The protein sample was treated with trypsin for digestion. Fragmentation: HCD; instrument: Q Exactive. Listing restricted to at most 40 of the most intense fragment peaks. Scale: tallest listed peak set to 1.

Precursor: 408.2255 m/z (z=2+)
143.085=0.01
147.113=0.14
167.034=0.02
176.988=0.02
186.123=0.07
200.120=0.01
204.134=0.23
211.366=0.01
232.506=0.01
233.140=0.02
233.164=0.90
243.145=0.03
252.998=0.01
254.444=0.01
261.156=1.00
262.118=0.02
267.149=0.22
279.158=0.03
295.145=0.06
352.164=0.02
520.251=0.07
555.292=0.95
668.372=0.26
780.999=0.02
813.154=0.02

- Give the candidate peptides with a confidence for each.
  - FLFFGGK (almost certain)

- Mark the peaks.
  y1	147.113
y2-H2O	186.123
y2	204.134
a2	233.164
b2-H2O	243.145
b2	261.156
internal FGG	262.118
internal FFG	352.164
b4	555.292
y6	668.372

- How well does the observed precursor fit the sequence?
  The theoretical m/z is 408.2262, which gives an error of -1.6 ppm.